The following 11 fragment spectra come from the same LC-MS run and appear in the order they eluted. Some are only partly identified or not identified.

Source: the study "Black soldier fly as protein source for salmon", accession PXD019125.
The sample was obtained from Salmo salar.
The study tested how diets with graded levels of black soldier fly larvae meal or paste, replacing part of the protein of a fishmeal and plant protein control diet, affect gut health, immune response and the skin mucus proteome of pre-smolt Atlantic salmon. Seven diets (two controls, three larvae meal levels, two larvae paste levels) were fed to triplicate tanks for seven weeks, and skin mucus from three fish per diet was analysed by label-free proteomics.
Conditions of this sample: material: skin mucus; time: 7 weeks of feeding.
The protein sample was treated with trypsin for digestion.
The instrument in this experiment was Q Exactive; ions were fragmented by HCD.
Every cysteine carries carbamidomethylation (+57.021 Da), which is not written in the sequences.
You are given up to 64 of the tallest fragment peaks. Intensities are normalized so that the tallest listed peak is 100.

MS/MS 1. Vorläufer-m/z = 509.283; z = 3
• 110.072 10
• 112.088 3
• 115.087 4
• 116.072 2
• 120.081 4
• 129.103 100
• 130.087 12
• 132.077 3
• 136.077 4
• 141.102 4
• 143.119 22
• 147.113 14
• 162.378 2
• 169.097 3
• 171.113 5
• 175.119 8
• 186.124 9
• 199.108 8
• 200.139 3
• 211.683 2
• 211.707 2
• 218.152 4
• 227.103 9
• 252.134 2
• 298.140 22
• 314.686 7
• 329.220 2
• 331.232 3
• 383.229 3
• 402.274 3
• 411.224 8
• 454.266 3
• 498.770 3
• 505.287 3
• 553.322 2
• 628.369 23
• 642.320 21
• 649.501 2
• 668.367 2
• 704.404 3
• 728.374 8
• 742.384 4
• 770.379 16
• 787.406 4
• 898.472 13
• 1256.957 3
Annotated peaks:
mz,ion
147.113,y1+
218.152,y2+
331.232,y3+
402.274,y4+
628.369,y6+
314.686,y6++
171.113,b2+
642.320,b6+
770.379,b8+
898.472,b9+
129.103,y1-H2O+
130.087,y1-NH3+
200.139,y2-H2O+
143.119,a2+
742.384,a8+
298.140,internal-PEA
411.224,internal-PEAL
112.088,immonium R-NH3
Top candidate: AVAREDAGKPEALAK
Certainty: 0.99

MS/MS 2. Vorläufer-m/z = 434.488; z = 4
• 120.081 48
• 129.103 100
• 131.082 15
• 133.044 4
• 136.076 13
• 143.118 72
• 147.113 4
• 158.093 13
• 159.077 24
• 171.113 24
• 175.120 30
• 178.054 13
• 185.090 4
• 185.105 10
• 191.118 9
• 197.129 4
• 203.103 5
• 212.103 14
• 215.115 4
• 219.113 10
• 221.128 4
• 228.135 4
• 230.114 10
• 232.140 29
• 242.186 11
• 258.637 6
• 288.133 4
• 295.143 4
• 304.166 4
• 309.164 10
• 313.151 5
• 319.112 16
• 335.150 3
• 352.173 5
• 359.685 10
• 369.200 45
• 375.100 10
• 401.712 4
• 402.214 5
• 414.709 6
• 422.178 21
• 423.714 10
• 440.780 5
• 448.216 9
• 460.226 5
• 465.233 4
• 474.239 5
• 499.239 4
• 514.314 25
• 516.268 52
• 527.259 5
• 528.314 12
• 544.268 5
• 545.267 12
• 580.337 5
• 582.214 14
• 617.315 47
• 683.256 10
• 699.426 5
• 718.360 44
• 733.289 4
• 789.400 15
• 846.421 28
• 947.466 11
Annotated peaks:
mz,ion
175.120,y1+
232.140,y2+
369.200,y3+
185.105,y3++
516.268,y4+
258.637,y4++
617.315,y5+
309.164,y5++
718.360,y6+
359.685,y6++
789.400,y7+
846.421,y8+
423.714,y8++
947.466,y9+
474.239,y9++
171.113,b2+
158.093,y1-NH3+
215.115,y2-NH3+
352.173,y3-NH3+
499.239,y4-NH3+
414.709,y8-H2O++
465.233,y9-H2O++
544.268,y11-H2O++
143.118,a2+
131.082,internal-AS-CO
159.077,internal-AS
185.090,internal-TT-H2O
191.118,internal-FA-CO
203.103,internal-TT
212.103,internal-ASA-H2O
219.113,internal-FA
230.114,internal-ASA
242.186,internal-LK
120.081,immonium F
Top candidate: AVLKFASATGATTFHGR
Certainty: 0.99

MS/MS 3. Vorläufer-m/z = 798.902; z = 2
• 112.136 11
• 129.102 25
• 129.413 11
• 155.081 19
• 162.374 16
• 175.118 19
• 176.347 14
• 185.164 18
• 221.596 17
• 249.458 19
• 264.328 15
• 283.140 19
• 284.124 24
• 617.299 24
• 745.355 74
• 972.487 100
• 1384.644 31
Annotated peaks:
mz,ion
175.118,y1+
617.299,y5+
745.355,y6+
972.487,y8+
1384.644,y12+
185.164,a2+
155.081,internal-GP
284.124,internal-GPE
Top candidate: LVGPEENLQQDQAR
Certainty: 0.90

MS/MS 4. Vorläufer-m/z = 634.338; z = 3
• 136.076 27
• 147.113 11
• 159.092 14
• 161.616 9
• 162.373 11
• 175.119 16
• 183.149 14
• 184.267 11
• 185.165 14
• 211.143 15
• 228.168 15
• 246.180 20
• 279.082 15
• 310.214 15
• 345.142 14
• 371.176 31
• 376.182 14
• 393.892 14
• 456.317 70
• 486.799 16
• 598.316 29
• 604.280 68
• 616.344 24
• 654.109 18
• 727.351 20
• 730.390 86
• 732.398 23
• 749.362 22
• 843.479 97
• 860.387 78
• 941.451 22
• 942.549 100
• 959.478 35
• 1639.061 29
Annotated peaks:
mz,ion
147.113,y1+
246.180,y2+
456.317,y4+
616.344,y5+
730.390,y6+
843.479,y7+
942.549,y8+
604.280,b5+
860.387,b7+
959.478,b8+
228.168,y2-H2O+
371.176,b3-NH3+
941.451,b8-H2O+
183.149,internal-PI-CO
211.143,internal-PI
310.214,internal-PIV
345.142,internal-QTD
Top candidate: KMQTDQQVVINCPIVK
Certainty: 0.99

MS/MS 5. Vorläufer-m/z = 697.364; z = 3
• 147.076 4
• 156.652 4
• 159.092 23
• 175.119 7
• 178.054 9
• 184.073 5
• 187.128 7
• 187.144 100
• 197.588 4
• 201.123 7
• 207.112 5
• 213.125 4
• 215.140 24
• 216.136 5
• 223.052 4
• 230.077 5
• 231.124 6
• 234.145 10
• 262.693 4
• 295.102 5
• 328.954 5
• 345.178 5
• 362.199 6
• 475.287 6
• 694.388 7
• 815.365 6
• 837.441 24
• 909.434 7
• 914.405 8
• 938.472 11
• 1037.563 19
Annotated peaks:
mz,ion
234.145,y2+
362.199,y3+
475.287,y4+
837.441,y7+
1037.563,y9+
938.472,y16++
215.140,b2+
216.136,y2-H2O+
345.178,y3-NH3+
187.144,a2+
201.123,internal-LS
Top candidate: TLESEKHDLSISFQLQSK
Certainty: 0.90

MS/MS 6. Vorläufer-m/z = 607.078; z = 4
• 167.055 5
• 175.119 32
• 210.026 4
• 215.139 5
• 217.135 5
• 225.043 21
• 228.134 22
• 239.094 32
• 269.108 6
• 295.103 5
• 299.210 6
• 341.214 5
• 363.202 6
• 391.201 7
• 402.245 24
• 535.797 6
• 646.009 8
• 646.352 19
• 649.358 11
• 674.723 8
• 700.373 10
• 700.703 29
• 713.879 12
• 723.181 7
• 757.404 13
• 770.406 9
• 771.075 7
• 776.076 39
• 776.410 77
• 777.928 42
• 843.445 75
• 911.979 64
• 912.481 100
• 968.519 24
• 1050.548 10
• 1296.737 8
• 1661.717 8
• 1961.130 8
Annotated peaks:
mz,ion
175.119,y1+
402.245,y3+
535.797,y8++
649.358,y10++
713.879,y11++
777.928,y12++
843.445,y13++
911.979,y14++
968.519,y15++
646.009,y15+++
700.373,y16+++
776.076,y19+++
228.134,internal-NL
269.108,internal-HM
776.410,y19+++ isotope
912.481,y14++ isotope
Top candidate: VGGLYLHMKENLHFLRDNLR
Certainty: 0.99

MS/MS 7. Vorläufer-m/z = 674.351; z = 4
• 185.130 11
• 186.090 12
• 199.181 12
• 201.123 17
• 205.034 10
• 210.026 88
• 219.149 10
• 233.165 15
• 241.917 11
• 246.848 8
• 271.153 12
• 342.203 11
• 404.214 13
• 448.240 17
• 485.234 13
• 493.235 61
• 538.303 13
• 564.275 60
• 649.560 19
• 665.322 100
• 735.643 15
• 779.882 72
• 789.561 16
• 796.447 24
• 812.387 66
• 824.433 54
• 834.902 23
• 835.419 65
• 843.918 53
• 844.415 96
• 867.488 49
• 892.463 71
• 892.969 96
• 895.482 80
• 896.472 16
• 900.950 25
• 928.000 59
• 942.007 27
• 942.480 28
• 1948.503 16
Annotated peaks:
mz,ion
493.235,y5+
564.275,y6+
665.322,y7+
812.387,y8+
779.882,y14++
843.918,y15++
271.153,b3+
824.433,b9+
895.482,b10+
448.240,b10++
892.463,b17++
942.007,b18++
834.902,y15-H2O++
404.214,b9-NH3++
796.447,a9+
185.130,internal-AL
844.415,y15++ isotope
892.969,b17++ isotope
Top candidate: GGRPLNTGAALQYVRDNVFTASSGSR
Certainty: 0.90

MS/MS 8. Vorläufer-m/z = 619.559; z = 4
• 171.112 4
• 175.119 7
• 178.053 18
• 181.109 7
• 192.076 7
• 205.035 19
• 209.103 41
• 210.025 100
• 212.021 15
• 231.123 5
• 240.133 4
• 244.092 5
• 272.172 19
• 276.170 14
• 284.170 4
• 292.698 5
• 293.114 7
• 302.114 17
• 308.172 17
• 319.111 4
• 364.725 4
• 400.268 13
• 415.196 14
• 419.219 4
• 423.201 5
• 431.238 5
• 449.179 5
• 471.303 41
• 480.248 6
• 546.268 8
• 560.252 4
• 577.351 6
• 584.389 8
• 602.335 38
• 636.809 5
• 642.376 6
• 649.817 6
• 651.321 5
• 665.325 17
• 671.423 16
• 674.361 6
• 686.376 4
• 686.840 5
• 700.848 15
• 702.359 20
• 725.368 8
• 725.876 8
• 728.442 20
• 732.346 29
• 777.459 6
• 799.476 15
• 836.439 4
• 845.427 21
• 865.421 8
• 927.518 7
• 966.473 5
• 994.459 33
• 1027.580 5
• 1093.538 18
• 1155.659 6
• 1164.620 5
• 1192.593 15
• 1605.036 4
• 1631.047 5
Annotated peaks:
mz,ion
284.170,y2+
431.238,y3+
546.268,y4+
732.346,y5+
845.427,y6+
209.103,b2+
308.172,b3+
423.201,b4+
636.809,b12++
665.325,b13++
700.848,b14++
181.109,a2+
244.092,internal-DGA
415.196,internal-LWD
449.179,internal-WDF
Top candidate: AHVDKYSSVGLDGAMVLWDFKH
Certainty: 0.99

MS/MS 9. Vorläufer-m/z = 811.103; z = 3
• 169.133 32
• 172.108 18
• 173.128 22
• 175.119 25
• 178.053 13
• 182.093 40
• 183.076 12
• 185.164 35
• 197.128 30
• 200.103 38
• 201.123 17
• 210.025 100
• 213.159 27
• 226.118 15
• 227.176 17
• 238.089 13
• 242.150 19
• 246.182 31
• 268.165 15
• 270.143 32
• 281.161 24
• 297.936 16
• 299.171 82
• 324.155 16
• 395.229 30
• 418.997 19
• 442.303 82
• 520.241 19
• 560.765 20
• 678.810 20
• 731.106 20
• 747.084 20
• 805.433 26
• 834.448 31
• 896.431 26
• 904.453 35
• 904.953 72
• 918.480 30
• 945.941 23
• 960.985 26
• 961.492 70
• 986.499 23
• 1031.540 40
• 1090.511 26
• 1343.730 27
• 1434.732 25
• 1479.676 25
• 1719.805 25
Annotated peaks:
mz,ion
246.182,y2+
173.128,y3++
442.303,y4+
904.453,y15++
960.985,y16++
200.103,b2+
299.171,b3+
182.093,b2-H2O+
183.076,b2-NH3+
281.161,b3-H2O+
395.229,b4-NH3+
986.499,b17-H2O++
172.108,a2+
805.433,parent-NH3+++
904.953,y15++ isotope
Top candidate: QAVIVLNCVGPYRFWGEPVVK
Certainty: 0.90

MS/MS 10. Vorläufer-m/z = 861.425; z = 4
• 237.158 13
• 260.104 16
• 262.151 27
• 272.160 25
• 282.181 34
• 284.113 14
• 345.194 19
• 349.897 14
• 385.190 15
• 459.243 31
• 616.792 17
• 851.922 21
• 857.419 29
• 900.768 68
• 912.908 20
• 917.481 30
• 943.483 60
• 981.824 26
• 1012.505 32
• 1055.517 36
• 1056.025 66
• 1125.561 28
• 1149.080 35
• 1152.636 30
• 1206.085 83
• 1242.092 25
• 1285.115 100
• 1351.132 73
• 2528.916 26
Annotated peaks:
mz,ion
262.151,y2+
917.481,y8+
459.243,y8++
943.483,y16++
1055.517,y18++
1285.115,y23++
900.768,y24+++
1206.085,b23++
282.181,b3-H2O+
260.104,internal-MAG
272.160,internal-SLA
1056.025,y18++ isotope
Top candidate: VSLAMAGLMSADSVSHALQVQQWDGELRAESR
Certainty: 0.60

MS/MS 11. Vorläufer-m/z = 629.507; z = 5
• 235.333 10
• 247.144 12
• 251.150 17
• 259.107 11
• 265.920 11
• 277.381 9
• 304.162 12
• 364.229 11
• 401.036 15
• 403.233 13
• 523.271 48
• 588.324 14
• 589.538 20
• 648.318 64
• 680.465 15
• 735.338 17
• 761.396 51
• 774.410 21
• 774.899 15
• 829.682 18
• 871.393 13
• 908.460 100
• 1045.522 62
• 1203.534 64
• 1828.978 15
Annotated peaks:
mz,ion
304.162,y2+
403.233,y3+
648.318,y5+
761.396,y6+
908.460,y7+
1045.522,y8+
523.271,y8++
774.410,y12++
251.150,internal-LH
Top candidate: GHPEFSTNRQQDAQEFLLHFINMVER
Certainty: 0.90